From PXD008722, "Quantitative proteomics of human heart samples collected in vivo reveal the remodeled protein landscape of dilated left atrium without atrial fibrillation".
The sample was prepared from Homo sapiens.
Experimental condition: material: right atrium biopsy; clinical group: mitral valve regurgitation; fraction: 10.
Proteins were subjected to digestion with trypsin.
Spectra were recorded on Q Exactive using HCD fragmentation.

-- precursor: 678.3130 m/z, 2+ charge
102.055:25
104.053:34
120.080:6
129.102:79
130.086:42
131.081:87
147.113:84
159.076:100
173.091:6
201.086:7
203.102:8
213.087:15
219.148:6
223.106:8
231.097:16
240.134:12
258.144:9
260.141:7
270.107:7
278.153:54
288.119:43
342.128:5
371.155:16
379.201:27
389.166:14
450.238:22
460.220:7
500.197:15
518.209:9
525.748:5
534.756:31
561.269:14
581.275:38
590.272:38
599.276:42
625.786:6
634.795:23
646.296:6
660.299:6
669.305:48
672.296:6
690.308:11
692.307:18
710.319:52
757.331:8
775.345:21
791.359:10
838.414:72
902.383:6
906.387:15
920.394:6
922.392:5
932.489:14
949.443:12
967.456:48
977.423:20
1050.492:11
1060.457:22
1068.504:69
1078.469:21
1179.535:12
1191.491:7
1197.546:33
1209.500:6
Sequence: SAETEKEMATMK
Match probability: 99%
Formula: C54H94N14O22S2
Calculated monoisotopic mass: 1354.6109 Da
Precursor error: +0.4 ppm
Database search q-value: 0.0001
Precursor neutral mass: 1354.611 Da
Labelled peaks: 102.06 -> immonium E, 104.05 -> immonium M, 129.10 -> y1-H2O+, 130.09 -> y1-NH3+, 131.08 -> a2+, 147.11 -> y1+, 159.08 -> b2+, 173.09 -> AT internal, 201.09 -> AE internal, 203.10 -> ET-CO internal, 213.09 -> ET-H2O internal, 231.10 -> ET internal, 240.13 -> EK-H2O internal, 258.14 -> EK internal, 260.14 -> y2-H2O+, 270.11 -> b3-H2O+, 278.15 -> y2+, 288.12 -> b3+, 371.16 -> b4-H2O+, 379.20 -> y3+, 389.17 -> b4+, 450.24 -> y4+, 460.22 -> KEMA internal, 500.20 -> b5-H2O+, 518.21 -> b5+, 525.75 -> y9-H2O++, 534.76 -> y9++, 581.28 -> y5+, 590.27 -> y10-H2O++, 599.28 -> y10++, 625.79 -> y11-H2O++, 634.80 -> y11++, 669.31 -> parent-H2O++, 692.31 -> y6-H2O+, 710.32 -> y6+, 757.33 -> b7-H2O+, 775.35 -> b7+, 838.41 -> y7+, 906.39 -> b8+, 949.44 -> y8-H2O+, 967.46 -> y8+, 977.42 -> b9+, 1050.49 -> y9-H2O+, 1060.46 -> b10-H2O+, 1068.50 -> y9+, 1078.47 -> b10+, 1179.54 -> y10-H2O+, 1191.49 -> b11-H2O+, 1197.55 -> y10+, 1209.50 -> b11+